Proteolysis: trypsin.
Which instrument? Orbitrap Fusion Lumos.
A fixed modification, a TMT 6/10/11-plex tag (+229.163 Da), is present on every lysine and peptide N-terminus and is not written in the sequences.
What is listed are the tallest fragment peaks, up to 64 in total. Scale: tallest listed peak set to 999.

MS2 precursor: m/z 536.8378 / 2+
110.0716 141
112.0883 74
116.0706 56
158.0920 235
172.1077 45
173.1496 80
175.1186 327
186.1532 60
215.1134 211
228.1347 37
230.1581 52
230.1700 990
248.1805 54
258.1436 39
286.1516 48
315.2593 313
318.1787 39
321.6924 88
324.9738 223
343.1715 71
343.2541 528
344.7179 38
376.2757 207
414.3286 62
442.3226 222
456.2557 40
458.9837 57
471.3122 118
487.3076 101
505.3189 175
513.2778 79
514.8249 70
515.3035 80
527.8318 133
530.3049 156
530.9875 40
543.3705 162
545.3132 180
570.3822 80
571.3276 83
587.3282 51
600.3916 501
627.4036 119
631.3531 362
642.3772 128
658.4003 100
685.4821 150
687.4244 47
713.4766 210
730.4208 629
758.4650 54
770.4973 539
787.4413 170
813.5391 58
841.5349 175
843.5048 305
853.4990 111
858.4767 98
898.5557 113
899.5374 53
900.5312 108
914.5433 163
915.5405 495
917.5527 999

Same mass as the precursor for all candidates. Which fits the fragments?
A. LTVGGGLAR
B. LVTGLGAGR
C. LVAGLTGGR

LVTGLGAGR, choice B.

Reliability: near certain, 99%
Annotated peaks:
  230.17 tag ion
  730.42 y_8
  770.50 b_6
  343.25 b_1
  600.39 b_4
  631.35 y_7
  175.12 y_1
  315.26 a_1
  158.09 y_1-NH3
  442.32 b_2
  215.11 y_2-NH3
  713.48 b_5
  841.53 b_7
  543.37 b_3
  530.30 y_6
  685.48 a_5
  527.83 precursor-H2O²⁺
  898.56 b_8
  513.28 y_6-NH3
  112.09 immonium R-NH3
  343.17 y_4-NH3
  414.33 a_2
  813.54 a_7
  286.15 y_3-NH3
  456.26 y_5-NH3
  258.14 internal VTG
  228.13 internal GLG